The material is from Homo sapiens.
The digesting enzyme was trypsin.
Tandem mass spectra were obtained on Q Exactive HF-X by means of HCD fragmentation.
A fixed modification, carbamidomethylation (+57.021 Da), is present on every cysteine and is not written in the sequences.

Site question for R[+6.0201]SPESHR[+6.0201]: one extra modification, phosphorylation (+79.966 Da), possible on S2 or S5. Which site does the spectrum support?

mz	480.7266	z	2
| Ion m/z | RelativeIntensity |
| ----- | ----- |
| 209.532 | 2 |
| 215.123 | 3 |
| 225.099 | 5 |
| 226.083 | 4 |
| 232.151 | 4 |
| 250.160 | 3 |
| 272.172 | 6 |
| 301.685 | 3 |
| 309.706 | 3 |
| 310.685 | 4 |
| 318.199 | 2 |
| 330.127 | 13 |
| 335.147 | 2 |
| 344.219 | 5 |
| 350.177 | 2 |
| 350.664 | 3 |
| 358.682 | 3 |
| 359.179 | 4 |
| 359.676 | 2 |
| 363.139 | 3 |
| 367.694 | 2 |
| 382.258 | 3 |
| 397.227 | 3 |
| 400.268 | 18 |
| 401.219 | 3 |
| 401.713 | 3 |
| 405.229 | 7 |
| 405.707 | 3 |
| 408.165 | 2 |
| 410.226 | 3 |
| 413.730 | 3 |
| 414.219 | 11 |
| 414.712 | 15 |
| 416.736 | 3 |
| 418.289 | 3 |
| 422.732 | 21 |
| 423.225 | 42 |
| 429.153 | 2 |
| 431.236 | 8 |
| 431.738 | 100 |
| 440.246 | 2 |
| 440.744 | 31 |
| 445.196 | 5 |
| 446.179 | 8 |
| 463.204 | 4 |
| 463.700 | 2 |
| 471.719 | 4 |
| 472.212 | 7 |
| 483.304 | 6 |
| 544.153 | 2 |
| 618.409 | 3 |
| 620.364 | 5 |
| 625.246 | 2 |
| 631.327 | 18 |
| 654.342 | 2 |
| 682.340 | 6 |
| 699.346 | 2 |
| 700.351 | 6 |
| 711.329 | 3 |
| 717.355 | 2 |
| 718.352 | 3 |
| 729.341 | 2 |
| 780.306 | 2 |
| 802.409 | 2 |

The residue carrying it is S2: R[+6.0201]S[+79.9663]PESHR[+6.0201]. Ion evidence (b2 at 330.127, y3 at 405.229 and y5 at 631.327) fits S2, not S5.

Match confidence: 99%
Annotated peaks: 318.199: y2 | 405.229: y3 | 631.327: y5 | 330.127: b2 | 780.306: b6 | 700.351: y6-H3PO4 | 232.151: b2-H3PO4 | 625.246: b5-H2O | 682.340: b6-H3PO4 | 431.738: precursor-H3PO4 2+ | 471.719: precursor-H2O 2+ | 472.212: precursor-NH3 2+